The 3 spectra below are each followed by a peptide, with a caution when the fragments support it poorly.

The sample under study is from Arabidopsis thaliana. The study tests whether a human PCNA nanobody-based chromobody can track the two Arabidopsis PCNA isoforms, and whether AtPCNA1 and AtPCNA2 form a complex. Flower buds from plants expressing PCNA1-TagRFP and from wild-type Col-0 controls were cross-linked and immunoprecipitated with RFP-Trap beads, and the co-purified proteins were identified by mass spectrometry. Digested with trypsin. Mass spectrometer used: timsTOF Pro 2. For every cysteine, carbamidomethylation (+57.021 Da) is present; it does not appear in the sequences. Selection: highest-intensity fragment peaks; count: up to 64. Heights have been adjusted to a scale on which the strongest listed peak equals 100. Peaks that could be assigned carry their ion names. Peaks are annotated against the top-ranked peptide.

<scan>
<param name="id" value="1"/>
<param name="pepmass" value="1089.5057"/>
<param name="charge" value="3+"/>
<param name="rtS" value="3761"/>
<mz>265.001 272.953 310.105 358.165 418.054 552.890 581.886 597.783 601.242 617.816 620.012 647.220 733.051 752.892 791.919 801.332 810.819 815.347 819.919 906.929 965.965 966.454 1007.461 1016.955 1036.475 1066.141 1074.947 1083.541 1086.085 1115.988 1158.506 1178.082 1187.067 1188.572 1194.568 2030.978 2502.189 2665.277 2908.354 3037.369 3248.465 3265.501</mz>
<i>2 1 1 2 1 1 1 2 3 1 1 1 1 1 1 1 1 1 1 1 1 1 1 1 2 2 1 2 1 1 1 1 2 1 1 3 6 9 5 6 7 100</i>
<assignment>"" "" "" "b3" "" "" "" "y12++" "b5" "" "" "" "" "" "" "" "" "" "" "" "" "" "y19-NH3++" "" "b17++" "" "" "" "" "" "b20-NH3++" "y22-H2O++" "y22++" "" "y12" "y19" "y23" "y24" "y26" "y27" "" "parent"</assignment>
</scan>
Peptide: DIEN[+0.9840]QYETQITQIEHEVSSSGQEVQSSAK isolated at M+1, 0.55 / DIENQ[+0.9840]YETQITQIEHEVSSSGQEVQSSAK isolated at M+1, 0.15

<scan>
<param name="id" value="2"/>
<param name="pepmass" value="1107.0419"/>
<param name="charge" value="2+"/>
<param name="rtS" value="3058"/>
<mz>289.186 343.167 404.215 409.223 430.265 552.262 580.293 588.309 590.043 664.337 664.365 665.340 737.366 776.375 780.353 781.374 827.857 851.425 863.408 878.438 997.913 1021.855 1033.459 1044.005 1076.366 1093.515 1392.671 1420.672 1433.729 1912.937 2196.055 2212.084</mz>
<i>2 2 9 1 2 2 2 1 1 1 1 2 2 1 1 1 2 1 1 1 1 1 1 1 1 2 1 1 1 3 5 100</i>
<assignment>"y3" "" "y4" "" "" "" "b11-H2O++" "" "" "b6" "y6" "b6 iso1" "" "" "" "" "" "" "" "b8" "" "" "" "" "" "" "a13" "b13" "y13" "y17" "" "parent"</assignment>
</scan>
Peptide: LGEHNIDVLEGNEQFIN[+0.9840]AAK isolated at M+1, 0.80 / LGEHNIDVLEGNEQ[+0.9840]FIN[+0.9840]AAK, 0.05
A deamidated peptide is hard to tell from a heavier isotope of the unmodified one.

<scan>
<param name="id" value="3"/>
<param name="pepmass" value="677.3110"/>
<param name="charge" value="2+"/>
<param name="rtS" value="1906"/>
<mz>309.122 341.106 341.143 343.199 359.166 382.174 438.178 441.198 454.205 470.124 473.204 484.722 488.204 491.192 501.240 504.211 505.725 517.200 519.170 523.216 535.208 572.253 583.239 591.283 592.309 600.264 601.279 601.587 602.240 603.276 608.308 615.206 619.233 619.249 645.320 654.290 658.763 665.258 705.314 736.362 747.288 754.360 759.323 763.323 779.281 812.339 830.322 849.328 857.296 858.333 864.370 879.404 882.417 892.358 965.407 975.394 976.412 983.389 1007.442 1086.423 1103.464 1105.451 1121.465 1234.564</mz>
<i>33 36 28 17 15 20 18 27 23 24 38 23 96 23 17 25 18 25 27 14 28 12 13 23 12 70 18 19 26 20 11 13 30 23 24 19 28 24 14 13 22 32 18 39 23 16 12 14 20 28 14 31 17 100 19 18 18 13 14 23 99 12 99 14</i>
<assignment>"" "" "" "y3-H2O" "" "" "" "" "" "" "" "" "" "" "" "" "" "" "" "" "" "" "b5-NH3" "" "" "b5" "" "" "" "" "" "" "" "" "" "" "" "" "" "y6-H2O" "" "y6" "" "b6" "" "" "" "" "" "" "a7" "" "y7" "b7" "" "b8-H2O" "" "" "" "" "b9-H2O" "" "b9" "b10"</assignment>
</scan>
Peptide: DIENQYETQIT, 0.99